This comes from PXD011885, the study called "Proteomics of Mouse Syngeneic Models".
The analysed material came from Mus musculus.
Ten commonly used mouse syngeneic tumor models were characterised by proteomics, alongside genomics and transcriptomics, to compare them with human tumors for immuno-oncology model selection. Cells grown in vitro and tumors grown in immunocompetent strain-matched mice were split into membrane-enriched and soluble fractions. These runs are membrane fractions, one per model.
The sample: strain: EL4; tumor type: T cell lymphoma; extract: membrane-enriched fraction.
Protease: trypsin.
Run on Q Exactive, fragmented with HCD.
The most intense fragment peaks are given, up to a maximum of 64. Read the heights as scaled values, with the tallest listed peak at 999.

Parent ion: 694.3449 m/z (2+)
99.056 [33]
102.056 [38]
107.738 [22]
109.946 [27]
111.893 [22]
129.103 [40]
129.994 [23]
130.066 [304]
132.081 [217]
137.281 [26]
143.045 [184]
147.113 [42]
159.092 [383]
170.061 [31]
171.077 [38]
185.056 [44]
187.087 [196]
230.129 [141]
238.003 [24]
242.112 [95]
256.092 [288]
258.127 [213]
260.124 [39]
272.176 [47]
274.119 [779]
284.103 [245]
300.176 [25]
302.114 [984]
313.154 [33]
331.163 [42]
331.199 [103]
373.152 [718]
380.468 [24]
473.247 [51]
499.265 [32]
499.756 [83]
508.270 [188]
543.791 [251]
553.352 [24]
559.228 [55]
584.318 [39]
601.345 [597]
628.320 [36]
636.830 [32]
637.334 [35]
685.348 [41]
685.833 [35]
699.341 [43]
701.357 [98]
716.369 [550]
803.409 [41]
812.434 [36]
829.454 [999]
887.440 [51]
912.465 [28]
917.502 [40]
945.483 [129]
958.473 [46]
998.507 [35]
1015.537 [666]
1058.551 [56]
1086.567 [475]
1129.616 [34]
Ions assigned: 147.113 is y(1) +K; 331.199 is y(3) +PS; 601.345 is y(5) +NR; 716.369 is y(6) +D; 829.454 is y(7) +I; 1015.537 is y(8) +W; 508.270 is y(8)(2+); 1086.567 is y(9) +A; 543.791 is y(9)(2+); 636.830 is y(10)(2+) +W; 302.114 is b(2) +DW; 373.152 is b(3) +A; 559.228 is b(4) +W; 129.103 is y(1)-18; 584.318 is y(5)-17; 699.341 is y(6)-17; 812.434 is y(7)-17; 998.507 is y(8)-17; 499.265 is y(8)-18(2+); 499.756 is y(8)-17(2+); 628.320 is y(10)-17(2+); 284.103 is b(2)-18; 274.119 is a(2); 685.833 is prec-17(2+); 230.129 is WA-28 internal; 258.127 is WA internal; 159.092 is imm W; 637.334 is y(10)(2+) iso1
Putative peptide: DWAWIDNRPSK
Certainty: 99%
Could also be: none
Error: +5.2 ppm | Explained intensity: 76% | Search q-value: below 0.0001 | Order taken from the database: N7-R8, P9-S10